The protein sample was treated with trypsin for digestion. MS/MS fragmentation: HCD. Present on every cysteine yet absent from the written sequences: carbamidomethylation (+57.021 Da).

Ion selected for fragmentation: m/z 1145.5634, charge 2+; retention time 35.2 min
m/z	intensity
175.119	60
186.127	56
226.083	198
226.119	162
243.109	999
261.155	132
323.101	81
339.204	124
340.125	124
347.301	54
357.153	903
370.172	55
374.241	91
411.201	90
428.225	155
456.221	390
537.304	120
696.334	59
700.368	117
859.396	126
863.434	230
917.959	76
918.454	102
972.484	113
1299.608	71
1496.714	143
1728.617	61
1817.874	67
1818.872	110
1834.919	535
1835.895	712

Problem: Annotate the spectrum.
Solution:
mz,ion
226.08,b2-NH3
226.12,int(PQ)
243.11,b2
261.16,y2
339.20,int(PQI)
340.13,b3-NH3
357.15,b3
374.24,y3
428.23,a4
456.22,b4
537.30,y4
696.33,int(PQINNE)
700.37,y5
863.43,y6
917.96,y14²⁺
918.45,y14²⁺ 13C
1496.71,y11
1817.87,y14-NH3
1818.87,y14-NH3 13C
1834.92,y14

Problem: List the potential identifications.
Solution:
#1 NQNVPQINNEYIYYYLNK: 0.99

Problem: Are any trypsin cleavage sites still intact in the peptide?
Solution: None.

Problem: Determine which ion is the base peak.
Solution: Peak at m/z 243.109, assigned b2: the first 2 residues (NQ), charge 1+.

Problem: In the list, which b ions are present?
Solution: b2, b3 and b4.

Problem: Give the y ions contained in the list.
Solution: y2, y3, y4, y5, y6, y11 and y14.